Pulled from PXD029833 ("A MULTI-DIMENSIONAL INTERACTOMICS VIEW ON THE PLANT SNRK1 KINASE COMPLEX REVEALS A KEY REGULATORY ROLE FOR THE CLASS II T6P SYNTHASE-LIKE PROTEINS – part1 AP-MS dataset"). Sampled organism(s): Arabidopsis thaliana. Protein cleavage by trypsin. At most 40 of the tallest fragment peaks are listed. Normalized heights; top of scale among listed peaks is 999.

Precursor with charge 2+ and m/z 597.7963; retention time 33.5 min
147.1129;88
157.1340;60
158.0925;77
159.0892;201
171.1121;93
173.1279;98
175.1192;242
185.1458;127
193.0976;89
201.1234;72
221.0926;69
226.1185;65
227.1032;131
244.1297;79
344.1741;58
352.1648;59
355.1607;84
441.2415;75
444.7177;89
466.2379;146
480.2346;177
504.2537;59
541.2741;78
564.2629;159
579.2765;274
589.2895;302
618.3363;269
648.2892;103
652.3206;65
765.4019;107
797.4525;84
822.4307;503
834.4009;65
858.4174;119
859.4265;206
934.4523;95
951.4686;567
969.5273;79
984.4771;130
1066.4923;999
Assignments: 158.09 y1-NH3 | 159.09 immonium W | 173.13 int. SL-CO | 175.12 y1 | 201.12 int. SL | 226.12 b2-H2O | 227.10 b2-NH3 | 244.13 b2 | 344.17 y2-NH3 | 355.16 b3-H2O | 589.29 prec-NH3²⁺ | 618.34 y5 | 765.40 y6 | 822.43 y7 | 834.40 b8 | 951.47 y8 | 1066.49 y9
Matches:
1. KDEGFGSLWR (99%)
PTMs: none
Formula: C54H79N15O16
Intensity explained: 61%
Bonds covered: 7 of 9
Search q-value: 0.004
Cleavage: one end was not made by the enzyme
Residues whose order the peaks leave open: G6-L8